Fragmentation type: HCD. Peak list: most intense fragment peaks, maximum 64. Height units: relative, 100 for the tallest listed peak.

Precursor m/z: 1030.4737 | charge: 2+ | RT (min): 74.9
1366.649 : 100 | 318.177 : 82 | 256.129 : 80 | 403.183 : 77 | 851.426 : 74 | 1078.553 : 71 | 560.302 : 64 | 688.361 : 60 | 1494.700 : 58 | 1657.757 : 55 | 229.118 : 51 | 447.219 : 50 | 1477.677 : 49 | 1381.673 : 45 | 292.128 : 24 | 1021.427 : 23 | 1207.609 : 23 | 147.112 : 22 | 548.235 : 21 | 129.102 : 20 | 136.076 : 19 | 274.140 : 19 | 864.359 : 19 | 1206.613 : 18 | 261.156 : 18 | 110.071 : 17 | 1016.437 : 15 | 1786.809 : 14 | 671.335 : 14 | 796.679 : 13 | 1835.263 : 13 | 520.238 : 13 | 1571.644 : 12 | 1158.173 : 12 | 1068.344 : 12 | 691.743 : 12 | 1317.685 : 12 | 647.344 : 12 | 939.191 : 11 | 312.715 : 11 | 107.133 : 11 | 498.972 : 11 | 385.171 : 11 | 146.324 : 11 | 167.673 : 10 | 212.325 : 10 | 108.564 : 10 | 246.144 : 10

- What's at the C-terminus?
  Lysine, i.e. K.

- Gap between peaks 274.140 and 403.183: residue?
  Between the peaks lies a gap of 129.043, matching glutamate (E), for which the residue mass is 129.043.

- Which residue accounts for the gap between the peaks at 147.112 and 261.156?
  The peaks are 114.044 apart, matching asparagine (N) with residue mass 114.043.

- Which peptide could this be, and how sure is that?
  SSVEYQC(+57.02)QNLYQLEGNK - near certain, 99%

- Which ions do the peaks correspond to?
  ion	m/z
y1-H2O	129.102
imm Y	136.076
y1	147.112
internal VE	229.118
a3	246.144
b3-H2O	256.129
y2	261.156
b3	274.140
internal YQ	292.128
y3	318.177
b4-H2O	385.171
b4	403.183
y4	447.219
internal VEYQ	520.238
b5-H2O	548.235
y5	560.302
y6-NH3	671.335
y6	688.361
y7	851.426
y9	1078.553
y10	1206.613
y10 isotope	1207.609
y11	1366.649
y12-NH3	1477.677
y12	1494.700
y13	1657.757
y14	1786.809

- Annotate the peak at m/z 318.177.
  The identity of the m/z 318.177 peak is y3: the last 3 residues (GNK), charge 1+.